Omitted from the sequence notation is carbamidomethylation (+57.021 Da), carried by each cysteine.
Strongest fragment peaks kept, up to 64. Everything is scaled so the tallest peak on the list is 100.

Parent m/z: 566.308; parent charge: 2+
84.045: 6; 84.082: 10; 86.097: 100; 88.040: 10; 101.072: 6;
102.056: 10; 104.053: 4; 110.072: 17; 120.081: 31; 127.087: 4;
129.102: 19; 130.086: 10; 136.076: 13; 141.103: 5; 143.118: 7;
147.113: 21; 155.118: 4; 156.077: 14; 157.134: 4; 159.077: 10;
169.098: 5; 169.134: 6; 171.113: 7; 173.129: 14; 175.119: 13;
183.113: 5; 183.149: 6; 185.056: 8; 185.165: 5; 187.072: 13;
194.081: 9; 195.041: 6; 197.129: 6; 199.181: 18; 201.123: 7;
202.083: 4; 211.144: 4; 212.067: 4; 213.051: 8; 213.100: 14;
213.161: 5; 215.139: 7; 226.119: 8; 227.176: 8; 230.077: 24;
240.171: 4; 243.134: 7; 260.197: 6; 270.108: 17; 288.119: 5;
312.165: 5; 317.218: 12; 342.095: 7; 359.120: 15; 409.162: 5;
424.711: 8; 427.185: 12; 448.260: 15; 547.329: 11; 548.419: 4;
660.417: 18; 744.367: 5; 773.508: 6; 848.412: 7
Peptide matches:
1) DNEIIVMGLK, high, 99%
Elemental formula: C49H86N12O16S
Calculated mass: 1130.6005 Da
Intensity explained: 55%
Bonds covered: 8 of 9
From protein: Glutamate-rich WD repeat-containing protein 1 (grwd-1, Q9N393)
Location: 110-119
Species: Caenorhabditis elegans
Order not shown by the fragments: D1-N2
Assigned peaks: immonium L/I at 86.097 | b2 at 230.077 | y1 at 147.113 | y1-H2O at 129.102 | y6 at 660.417 | internal II-CO at 199.181 | y4 at 448.260 | b3 at 359.120 | y3 at 317.218 | y5 at 547.329 | immonium K-NH3 at 84.082 | y1-NH3 at 130.086 | immonium E at 102.056 | a1 at 88.040 | internal II at 227.176 | b2-NH3 at 213.051 | b3-NH3 at 342.095 | internal EI at 243.134 | internal EI-CO at 215.139 | internal GL-CO at 143.118 | internal GL at 171.113 | y2 at 260.197 | immonium E-H2O at 84.045 | internal IV-CO at 185.165 | internal IV at 213.161 | a2 at 202.083 | immonium M at 104.053 | b2-H2O at 212.067

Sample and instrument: Species in the dataset: Caenorhabditis elegans and Homo sapiens. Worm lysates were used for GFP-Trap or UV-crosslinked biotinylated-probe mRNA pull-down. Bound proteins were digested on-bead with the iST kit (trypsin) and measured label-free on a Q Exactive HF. Enzymatic digestion was performed using trypsin. Instrument and fragmentation method: Q Exactive HF, HCD.